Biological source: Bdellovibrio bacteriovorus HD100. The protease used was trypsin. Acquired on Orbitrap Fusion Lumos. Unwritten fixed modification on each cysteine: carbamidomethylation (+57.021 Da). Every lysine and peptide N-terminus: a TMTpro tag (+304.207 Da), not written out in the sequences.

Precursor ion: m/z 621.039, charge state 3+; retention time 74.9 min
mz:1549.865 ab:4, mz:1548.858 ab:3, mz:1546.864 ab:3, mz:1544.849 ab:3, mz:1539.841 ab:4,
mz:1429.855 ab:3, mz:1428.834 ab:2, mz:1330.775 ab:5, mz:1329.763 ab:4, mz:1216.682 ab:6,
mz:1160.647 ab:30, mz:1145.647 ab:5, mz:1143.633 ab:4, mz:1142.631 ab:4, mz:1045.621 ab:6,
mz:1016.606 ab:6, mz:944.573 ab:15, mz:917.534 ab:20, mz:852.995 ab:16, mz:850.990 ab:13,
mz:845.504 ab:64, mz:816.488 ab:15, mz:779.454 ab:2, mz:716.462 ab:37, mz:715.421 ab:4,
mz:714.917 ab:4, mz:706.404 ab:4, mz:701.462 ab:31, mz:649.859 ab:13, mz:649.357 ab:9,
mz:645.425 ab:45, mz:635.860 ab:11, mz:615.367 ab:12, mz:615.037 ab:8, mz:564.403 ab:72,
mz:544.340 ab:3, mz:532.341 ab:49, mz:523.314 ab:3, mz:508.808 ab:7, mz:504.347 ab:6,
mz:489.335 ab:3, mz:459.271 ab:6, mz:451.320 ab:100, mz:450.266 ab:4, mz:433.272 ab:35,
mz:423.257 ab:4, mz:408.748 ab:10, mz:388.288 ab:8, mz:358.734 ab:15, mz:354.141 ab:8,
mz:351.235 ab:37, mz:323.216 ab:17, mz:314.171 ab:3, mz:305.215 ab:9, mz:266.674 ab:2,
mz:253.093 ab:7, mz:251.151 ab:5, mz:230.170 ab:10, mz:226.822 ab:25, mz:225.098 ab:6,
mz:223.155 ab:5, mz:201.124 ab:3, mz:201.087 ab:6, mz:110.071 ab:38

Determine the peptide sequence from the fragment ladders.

The precursor appears at m/z 621.039 with charge 3+; its neutral mass is 1860.095 Da.

y series (read from the C-terminus; start 19.018, water plus a proton):
y1 451.320: +432.302 = K(+304.21)
y2 564.403: +113.083 = L/I
y3 701.462: +137.059 = H
y4 816.488: +115.026 = D
y5 917.534: +101.046 = T
y6 1016.606: +99.072 = V
y7 1145.647: +129.041 = E
y8 1216.682: +71.035 = A
y9 1329.763: +113.081 = L/I
y10 1428.834: +99.071 = V
The whole peptide (MH+) lies 432.27 above the last y ion, matching Q with the terminal +304.21

b-ion series, N-terminus onward, starting at 1.007 (a proton):
b1 433.272: +432.265 = Q with the terminal +304.21
b2 532.341: +99.069 = V
b3 645.425: +113.084 = L/I
b4 716.462: +71.037 = A
b5 845.504: +129.042 = E
b6 944.573: +99.069 = V
b7 1045.621: +101.048 = T
b8 1160.647: +115.026 = D
The last b ion falls 682.44 short of MH+ minus water, which corresponds to an unread stretch

Match: QVLAEVTDHLK, calculated mass 1860.097 Da. Telling L from I takes more than these masses.

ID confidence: 0.99
Fragment assignments:
mz,ion
451.320,y(1)
564.403,y(2)
845.504,b(5)
532.341,b(2)
645.425,b(3)
110.071,imm H
716.462,b(4)
351.235,y(3)²⁺
433.272,b(1)
701.462,y(3)
1160.647,b(8)
917.534,y(5)
944.573,b(6)
816.488,y(4)
649.859,b(9)²⁺+i
615.367,prec-NH3³⁺
408.748,y(4)²⁺
649.357,b(9)²⁺
305.215,cleaved tag
354.141,internal TDH
615.037,prec-H2O³⁺
253.093,internal DH
508.808,y(6)²⁺
1216.682,y(8)
201.087,internal AE
1016.606,y(6)
459.271,y(5)²⁺
504.347,a(2)
1045.621,b(7)
225.098,internal DH-CO
251.151,internal HL
1145.647,y(7)
223.155,internal HL-CO
1330.775,y(9)+i
706.404,y(10)-NH3²⁺
715.421,y(10)²⁺+i
1329.763,y(9)
1143.633,b(8)-H2O+i
450.266,y(5)-H2O²⁺
714.917,y(10)²⁺
1142.631,b(8)-H2O
314.171,internal LAE
201.124,internal VT
1428.834,y(10)